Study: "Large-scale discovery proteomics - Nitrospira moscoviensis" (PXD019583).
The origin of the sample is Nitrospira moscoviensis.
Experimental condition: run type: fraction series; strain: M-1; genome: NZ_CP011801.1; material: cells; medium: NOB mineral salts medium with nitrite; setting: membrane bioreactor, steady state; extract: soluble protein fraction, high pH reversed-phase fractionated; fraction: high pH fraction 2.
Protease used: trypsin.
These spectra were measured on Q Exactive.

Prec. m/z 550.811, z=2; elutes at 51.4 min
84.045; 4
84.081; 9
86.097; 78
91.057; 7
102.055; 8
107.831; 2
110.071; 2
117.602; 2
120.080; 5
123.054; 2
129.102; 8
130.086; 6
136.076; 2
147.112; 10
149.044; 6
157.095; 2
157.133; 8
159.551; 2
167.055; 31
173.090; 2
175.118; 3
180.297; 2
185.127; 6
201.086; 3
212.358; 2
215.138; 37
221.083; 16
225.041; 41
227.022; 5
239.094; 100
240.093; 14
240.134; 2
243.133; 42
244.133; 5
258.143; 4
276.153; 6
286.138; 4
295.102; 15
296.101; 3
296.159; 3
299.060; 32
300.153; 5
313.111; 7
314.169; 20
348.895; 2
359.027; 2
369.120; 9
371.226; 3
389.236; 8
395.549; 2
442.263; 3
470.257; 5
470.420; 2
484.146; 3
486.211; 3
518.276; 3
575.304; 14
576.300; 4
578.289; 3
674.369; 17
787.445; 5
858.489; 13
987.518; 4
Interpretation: LEAIVGELEK
Posterior probability: 0.99
Modifications: none; Formula: C49H85N11O17; Intensity explained: 49%; Bonds covered: 9 of 9; Protein: Exodeoxyribonuclease 7 small subunit (xseB, A0A0K2GIV3); Location: 13-22; Species: Nitrospira moscoviensis; Precursor neutral mass: 1099.607 Da
Fragment matches:
ion	m/z
E-H2O immonium	84.045
K-NH3 immonium	84.081
L/I immonium	86.097
E immonium	102.055
y1-H2O	129.102
y1-NH3	130.086
y1	147.112
VG internal	157.095
AI-CO internal	157.133
EA-CO internal	173.090
AI internal	185.127
EA internal	201.086
a2	215.138
b2	243.133
y2-H2O	258.143
y2	276.153
VGE internal	286.138
b3-H2O	296.159
GEL internal	300.153
b3	314.169
y3-H2O	371.226
y3	389.236
y4	518.276
y5	575.304
y6	674.369
y7	787.445
y8	858.489
y9	987.518